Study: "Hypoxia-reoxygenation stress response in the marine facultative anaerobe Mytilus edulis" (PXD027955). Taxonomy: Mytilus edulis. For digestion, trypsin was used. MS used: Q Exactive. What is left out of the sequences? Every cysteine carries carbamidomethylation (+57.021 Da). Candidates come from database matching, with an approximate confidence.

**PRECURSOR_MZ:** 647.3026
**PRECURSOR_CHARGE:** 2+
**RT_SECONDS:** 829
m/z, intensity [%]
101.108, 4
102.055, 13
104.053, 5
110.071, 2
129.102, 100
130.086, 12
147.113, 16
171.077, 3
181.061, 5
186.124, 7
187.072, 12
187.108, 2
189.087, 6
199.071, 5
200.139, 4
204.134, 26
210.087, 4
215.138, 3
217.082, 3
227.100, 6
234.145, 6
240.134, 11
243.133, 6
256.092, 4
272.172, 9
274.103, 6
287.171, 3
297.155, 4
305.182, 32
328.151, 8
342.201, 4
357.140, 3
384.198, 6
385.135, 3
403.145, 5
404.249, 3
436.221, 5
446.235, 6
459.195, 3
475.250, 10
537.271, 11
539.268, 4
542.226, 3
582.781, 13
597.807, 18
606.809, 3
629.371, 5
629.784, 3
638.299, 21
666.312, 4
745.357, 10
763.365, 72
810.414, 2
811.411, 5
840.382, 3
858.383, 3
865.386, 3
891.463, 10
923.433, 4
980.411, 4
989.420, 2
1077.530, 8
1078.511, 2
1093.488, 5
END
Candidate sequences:
1. ESGEKPETMTGK (0.99)
Modifications: none; Molecular formula: C52H88N14O22S; Calculated mass: 1292.5918 Da; Precursor mass error: -0.9 ppm; Share of listed intensity explained: 76%; Cleavages seen: 11 of 11; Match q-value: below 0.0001; Protein: HM13 (MEDL_18272, A0A8S3RFK2); Observed mass: 1292.591 Da; Order not fixed by the main ion series: none
Labelled peaks:
101.108: K immonium
102.055: a1
104.053: M immonium
129.102: y1-H2O
130.086: y1-NH3
147.113: y1
186.124: y2-H2O
187.072: int GE
187.108: y2-NH3
189.087: a2
199.071: b2-H2O
204.134: y2
217.082: b2
227.100: int PE
256.092: b3-H2O
274.103: b3
287.171: y3-H2O
305.182: y3
328.151: int PET
385.135: b4-H2O
403.145: b4
436.221: y4
446.235: y8 2+
537.271: y5
539.268: y10 2+
582.781: y11 2+
638.299: prec-H2O 2+
666.312: y6
745.357: y7-H2O
763.365: y7
840.382: b8-H2O
858.383: b8
891.463: y8
989.420: b9
1077.530: y10